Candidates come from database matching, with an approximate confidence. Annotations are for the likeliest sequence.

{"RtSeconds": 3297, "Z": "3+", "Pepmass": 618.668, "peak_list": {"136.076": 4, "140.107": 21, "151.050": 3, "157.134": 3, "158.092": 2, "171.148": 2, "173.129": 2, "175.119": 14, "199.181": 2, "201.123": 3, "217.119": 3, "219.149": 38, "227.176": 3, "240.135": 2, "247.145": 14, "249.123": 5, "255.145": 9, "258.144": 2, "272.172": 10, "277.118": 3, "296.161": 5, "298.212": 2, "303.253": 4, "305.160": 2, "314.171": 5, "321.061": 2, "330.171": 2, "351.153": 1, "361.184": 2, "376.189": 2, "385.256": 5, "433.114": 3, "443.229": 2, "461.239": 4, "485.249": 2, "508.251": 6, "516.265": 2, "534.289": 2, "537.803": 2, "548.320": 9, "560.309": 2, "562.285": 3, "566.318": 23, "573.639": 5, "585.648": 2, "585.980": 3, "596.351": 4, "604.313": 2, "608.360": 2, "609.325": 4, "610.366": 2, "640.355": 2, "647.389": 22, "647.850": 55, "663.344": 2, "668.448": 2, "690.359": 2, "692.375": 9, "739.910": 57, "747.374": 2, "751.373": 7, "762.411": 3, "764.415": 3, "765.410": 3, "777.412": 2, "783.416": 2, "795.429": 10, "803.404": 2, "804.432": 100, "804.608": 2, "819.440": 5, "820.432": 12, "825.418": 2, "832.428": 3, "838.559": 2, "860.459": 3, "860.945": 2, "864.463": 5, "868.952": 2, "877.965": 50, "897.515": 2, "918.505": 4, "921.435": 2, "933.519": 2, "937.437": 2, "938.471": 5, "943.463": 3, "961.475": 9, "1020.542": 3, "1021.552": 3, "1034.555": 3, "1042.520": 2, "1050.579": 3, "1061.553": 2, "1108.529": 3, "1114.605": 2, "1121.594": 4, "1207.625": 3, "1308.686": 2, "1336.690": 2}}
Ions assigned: 136.076 -> immonium Y; 158.092 -> y1-NH3+; 175.119 -> y1+; 219.149 -> a2+; 247.145 -> b2+; 249.123 -> FE-CO internal; 255.145 -> y2-NH3+; 272.172 -> y2+; 277.118 -> FE internal; 296.161 -> EK[+56.0262]-H2O internal; 314.171 -> EK[+56.0262] internal; 376.189 -> b3+; 385.256 -> y3+; 443.229 -> FEK[+56.0262]-H2O internal; 461.239 -> FEK[+56.0262] internal; 537.803 -> y9++; 548.320 -> y4+; 560.309 -> b4+; 566.318 -> y10++; 585.648 -> y14+++; 585.980 -> y14+++ 13C; 604.313 -> b10++; 647.389 -> y5+; 647.850 -> y11++; 739.910 -> y12++; 762.411 -> y6+; 795.429 -> y13-H2O++; 804.432 -> y13++; 819.440 -> y7+; 877.965 -> y14++; 918.505 -> y8+; 1114.605 -> y10-NH3+
Assignment: VFEK[+56.0262]YGRVGDVYIPR (confidence 0.90)
Mods: propionylation on K4 | Share of listed intensity explained: 68% | Cleavages seen: 14 of 14 | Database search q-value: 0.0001 | Neutral mass: 1852.982 Da

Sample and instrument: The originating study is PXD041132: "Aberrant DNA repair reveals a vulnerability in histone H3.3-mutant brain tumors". The sample under study is from Homo sapiens. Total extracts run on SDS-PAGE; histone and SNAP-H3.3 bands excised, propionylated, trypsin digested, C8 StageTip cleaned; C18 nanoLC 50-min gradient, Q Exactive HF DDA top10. Experimental condition: strain: U2OS; material: cells (histone gel bands from total extract). The protease here was trypsin. Recorded with HCD fragmentation (instrument: Q Exactive HF).